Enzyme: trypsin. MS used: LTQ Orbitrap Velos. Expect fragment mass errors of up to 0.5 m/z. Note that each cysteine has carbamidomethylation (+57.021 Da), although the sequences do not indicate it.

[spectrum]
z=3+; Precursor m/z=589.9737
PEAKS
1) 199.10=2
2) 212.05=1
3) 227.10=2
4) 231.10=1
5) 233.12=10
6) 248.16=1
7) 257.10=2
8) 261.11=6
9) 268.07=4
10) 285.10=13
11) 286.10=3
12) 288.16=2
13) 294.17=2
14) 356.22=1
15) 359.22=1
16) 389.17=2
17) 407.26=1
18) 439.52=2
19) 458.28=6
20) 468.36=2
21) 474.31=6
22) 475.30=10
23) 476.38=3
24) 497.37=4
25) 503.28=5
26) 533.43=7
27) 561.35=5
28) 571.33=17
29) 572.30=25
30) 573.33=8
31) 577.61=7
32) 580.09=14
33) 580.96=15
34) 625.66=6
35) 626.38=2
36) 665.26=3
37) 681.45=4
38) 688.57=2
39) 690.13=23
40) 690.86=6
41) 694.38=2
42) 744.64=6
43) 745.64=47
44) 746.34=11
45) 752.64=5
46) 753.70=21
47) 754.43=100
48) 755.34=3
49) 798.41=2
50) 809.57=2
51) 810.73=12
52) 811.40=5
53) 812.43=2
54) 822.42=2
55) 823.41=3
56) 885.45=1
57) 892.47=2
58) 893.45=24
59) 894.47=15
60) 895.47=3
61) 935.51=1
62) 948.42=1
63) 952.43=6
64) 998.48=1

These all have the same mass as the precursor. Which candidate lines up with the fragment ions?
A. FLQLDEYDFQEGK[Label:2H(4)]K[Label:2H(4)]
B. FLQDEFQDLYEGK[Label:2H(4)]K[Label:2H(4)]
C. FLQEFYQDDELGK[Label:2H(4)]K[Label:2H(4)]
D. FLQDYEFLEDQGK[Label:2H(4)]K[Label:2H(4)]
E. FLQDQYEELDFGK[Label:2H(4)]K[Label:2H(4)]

It is C, FLQEFYQDDELGK[Label:2H(4)]K[Label:2H(4)]. In terms of matched b and y ions, the counts are 8 for A, 7 for B, 10 for C, 8 for D and 6 for E.

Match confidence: 0.99
Ions assigned:
* 233.12 = a(2)
* 261.11 = b(2)
* 389.17 = b(3)
* 665.26 = b(5)
* 690.13 = y(11)^2
* 745.64 = y(12)-H2O^2
* 754.43 = y(12)^2
* 810.73 = y(13)^2